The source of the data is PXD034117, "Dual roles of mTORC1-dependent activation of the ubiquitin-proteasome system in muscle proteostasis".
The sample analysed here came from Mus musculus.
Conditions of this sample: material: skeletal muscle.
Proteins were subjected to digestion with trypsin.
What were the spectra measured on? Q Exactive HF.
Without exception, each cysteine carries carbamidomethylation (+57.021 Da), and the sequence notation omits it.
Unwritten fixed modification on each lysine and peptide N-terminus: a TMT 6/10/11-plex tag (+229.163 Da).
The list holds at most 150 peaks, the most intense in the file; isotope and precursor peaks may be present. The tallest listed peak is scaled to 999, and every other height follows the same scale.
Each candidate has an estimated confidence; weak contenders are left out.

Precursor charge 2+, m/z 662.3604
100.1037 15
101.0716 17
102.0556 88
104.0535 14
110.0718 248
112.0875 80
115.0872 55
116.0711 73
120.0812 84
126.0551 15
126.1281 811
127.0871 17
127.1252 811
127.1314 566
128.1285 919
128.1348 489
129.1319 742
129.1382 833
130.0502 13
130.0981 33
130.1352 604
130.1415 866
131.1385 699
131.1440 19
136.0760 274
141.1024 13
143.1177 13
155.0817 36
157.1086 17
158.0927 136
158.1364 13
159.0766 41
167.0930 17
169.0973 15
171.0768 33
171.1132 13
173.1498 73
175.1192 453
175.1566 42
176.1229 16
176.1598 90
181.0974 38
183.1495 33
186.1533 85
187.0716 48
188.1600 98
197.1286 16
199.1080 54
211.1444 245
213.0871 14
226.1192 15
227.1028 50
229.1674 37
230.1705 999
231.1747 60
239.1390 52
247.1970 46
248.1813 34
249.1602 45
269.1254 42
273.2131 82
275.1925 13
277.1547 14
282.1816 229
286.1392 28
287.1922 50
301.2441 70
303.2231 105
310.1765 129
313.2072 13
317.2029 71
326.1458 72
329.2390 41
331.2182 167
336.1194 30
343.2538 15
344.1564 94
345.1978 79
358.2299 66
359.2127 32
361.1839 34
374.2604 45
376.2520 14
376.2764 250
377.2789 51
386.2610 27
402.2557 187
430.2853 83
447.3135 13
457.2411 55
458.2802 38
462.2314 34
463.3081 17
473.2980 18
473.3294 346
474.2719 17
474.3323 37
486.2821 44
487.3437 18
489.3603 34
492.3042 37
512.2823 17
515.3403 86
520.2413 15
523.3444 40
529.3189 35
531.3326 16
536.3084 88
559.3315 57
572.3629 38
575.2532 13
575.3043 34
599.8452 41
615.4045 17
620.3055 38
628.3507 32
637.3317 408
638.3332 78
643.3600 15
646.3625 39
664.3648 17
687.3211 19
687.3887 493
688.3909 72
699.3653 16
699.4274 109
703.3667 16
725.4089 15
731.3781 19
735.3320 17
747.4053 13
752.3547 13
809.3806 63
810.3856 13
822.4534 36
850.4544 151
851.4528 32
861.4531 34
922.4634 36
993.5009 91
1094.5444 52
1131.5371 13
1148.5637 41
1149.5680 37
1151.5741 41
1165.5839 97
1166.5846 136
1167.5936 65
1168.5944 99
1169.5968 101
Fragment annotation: 175.1192 = y1+ +R, 361.1839 = y3+ +GE, 474.2719 = y4+ +L, 637.3317 = y5+ +Y, 752.3547 = y6+ +D, 809.3806 = y7+ +G, 922.4634 = y8+ +I, 993.5009 = y9+ +A, 331.2182 = b1+ +T, 402.2557 = b2+ +A, 515.3403 = b3+ +I, 572.3629 = b4+ +G, 687.3887 = b5+ +D, 850.4544 = b6+ +Y, 157.1086 = y1-H2O+, 158.0927 = y1-NH3+, 344.1564 = y3-NH3+, 457.2411 = y4-NH3+, 620.3055 = y5-NH3+, 735.3320 = y6-NH3+, 303.2231 = a1+, 374.2604 = a2+, 487.3437 = a3+, 822.4534 = a6+, 286.1392 = int IGD, 336.1194 = int GDY, 102.0556 = Imm-E, 112.0875 = Imm-R-NH3, 136.0760 = Imm-Y, 230.1705 = tag ion, 126.1281 = reporter, 127.1252 = reporter, 127.1314 = reporter, 128.1285 = reporter, 128.1348 = reporter, 129.1319 = reporter, 129.1382 = reporter, 130.1352 = reporter, 130.1415 = reporter, 131.1385 = reporter, 131.1440 = reporter, 176.1229 = y1+ isotope, 231.1747 = tag ion isotope, 638.3332 = y5+ isotope, 688.3909 = b5+ isotope, 810.3856 = y7+ isotope, 851.4528 = b6+ isotope
Peptide call: TAIGDYLGER
Probability correct: 99%
Chemical formula: C55[13C]4H95N14[15N]O19; Error: +2.2 ppm; Cleavages seen: 8 of 9; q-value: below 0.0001; Measured neutral mass: 1322.706 Da; Residues whose order the peaks leave open: G8-E9